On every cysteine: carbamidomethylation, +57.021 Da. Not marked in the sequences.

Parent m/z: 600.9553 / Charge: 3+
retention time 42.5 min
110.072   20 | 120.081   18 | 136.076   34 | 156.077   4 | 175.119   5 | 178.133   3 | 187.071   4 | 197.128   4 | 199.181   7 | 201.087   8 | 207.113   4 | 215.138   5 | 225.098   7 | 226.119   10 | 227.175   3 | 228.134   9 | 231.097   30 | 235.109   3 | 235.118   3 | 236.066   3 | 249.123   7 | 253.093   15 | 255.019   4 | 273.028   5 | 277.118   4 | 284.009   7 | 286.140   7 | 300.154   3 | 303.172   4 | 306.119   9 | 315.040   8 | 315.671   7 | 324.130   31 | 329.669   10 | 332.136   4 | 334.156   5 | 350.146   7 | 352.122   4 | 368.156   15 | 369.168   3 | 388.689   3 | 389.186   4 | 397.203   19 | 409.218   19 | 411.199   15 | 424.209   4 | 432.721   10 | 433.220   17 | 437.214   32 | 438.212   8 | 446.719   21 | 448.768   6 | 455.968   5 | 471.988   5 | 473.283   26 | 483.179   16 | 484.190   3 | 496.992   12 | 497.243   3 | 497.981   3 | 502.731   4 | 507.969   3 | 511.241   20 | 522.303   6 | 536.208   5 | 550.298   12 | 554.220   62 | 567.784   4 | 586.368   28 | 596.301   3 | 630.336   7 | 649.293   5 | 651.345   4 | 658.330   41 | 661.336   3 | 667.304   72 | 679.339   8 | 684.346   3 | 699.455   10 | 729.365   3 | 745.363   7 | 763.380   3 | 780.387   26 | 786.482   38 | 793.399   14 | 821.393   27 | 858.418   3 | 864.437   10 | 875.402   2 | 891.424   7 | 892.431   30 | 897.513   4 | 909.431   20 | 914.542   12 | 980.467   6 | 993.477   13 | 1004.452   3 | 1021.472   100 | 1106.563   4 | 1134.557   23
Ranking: {"FERPQYAEILADHPD": "99%"}
Modified residues: none
Elemental formula: C81H117N21O26
Calculated monoisotopic mass: 1799.8479 Da
Mass error: -2.1 ppm
Matched intensity: 69%
Bonds covered: 11 of 14
Protein: Mortality factor 4-like protein 1 (MORF4L1, Q9UBU8)
Organism: Homo sapiens
Neutral mass: 1799.844 Da
Interpreted peaks: y2 231.10, y3 368.16, y4 483.18, y5 554.22, y6 667.30, y6^2+ 334.16, y7 780.39, y8 909.43, y9 980.47, b2 277.12, b3 433.22, b5 658.33, b5^2+ 329.67, b6 821.39, b6^2+ 411.20, b7 892.43, b7^2+ 446.72, b8 1021.47, b8^2+ 511.24, b9 1134.56, b9^2+ 567.78, y3-H2O 350.15, y5-H2O 536.21, y6-H2O 649.29, y8-H2O 891.42, b7-NH3 875.40, b8-NH3 1004.45, b8-NH3^2+ 502.73, a2 249.12, a5 630.34, a6 793.40, a7 864.44, a8 993.48, a9 1106.56, internal AD 187.07, internal IL-CO 199.18, internal AE 201.09, internal YA-CO 207.11, internal DH-CO 225.10, internal PQ 226.12, internal IL 227.18, internal YA 235.11, internal HP 235.12, internal DH 253.09, internal LAD 300.15, internal ADH 324.13, internal LADH 437.21, imm H 110.07, imm F 120.08, imm Y 136.08

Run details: In terms of species, the sample is from Homo sapiens. Fragmentation was carried out by HCD.